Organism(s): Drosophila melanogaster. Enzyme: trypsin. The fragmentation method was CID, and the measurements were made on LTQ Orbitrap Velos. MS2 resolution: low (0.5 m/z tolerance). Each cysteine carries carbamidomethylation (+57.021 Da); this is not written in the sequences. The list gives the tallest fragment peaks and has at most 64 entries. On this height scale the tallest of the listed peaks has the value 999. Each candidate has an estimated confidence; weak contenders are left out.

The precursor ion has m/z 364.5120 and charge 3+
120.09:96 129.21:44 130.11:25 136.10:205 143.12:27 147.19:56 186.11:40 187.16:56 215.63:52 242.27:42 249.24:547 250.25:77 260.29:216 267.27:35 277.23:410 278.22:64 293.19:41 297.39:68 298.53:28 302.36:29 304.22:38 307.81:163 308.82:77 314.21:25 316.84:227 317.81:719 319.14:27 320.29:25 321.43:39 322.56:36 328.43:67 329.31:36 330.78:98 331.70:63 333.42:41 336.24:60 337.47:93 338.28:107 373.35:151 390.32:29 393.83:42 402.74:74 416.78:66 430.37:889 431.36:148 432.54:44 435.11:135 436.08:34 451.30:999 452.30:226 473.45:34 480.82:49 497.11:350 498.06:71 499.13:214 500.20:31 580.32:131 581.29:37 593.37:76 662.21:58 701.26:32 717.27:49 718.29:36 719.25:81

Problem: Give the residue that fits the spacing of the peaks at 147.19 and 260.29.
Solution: It works out to 113.10, which fits leucine or isoleucine (L/I) (residue mass 113.08).

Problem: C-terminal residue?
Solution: Lysine (K)

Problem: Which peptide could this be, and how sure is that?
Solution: MHDDYGLLK - 0.99

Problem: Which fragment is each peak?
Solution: 430.37 (y4); 260.29 (y2); 499.13 (b4); 136.10 (imm Y); 373.35 (y3); 431.36 (y4 isotope); 719.25 (b6); 593.37 (y5); 416.78 (b7 2+); 662.21 (b5); 147.19 (y1); 480.82 (y8 2+); 242.27 (y2-H2O); 701.26 (b6-H2O); 500.20 (b4 isotope)

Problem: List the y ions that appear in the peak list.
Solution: y1, y2, y3, y4, y5 and y8.

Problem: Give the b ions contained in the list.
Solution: b4, b5, b6 and b7.

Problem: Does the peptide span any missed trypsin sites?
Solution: It has none.